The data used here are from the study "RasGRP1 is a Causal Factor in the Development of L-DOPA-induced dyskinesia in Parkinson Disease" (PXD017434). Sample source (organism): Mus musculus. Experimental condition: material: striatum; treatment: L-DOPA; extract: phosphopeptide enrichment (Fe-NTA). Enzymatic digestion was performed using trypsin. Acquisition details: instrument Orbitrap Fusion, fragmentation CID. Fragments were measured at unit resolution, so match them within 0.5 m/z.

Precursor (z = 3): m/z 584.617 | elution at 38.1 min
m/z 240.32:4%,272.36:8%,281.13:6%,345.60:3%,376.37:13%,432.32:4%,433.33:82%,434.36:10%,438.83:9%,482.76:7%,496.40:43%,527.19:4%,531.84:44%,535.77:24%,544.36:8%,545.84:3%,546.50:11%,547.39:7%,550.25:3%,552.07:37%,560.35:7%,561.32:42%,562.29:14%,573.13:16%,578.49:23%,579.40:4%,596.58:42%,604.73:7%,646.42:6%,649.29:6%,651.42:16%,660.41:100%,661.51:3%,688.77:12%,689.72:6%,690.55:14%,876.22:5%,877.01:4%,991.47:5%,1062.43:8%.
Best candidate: [TMT6plex]-HNS[Phospho]VEDAEQGK[TMT6plex] 0.99
Modified residues: a TMT 6/10/11-plex tag on the N-terminus, phosphorylation on S3 and a TMT 6/10/11-plex tag on K11 | Elemental formula: C64[13C]8H117N18[15N]2O28P | Theoretical neutral mass: 1750.8293 Da | Bonds covered: 5 of 10 | Protein: BTB/POZ domain-containing protein KCTD4 (Kctd4, Q9D7X1) | Species: Mus musculus | Residues the ladder does not order: H1-D6
Peak labels: y3^2 = 281.13 | y1 = 376.37 | y2 = 433.33 | y2 isotope = 434.36 | b5^2 or y6^2 = 438.83 | b7-H3PO4^2 = 482.76 | b6^2 = 496.40 | b7^2 = 531.84 | b3-H3PO4 = 550.25 | precursor-H3PO4^3 = 552.07 | y3 = 561.32 | y3 isotope = 562.29 | b8^2 = 596.58 | b4-H3PO4 = 649.29 | b9-H2O^2 = 651.42 | b9^2 = 660.41 | b10^2 = 688.77 | y4 = 690.55 | b6 = 991.47 | b7 = 1062.43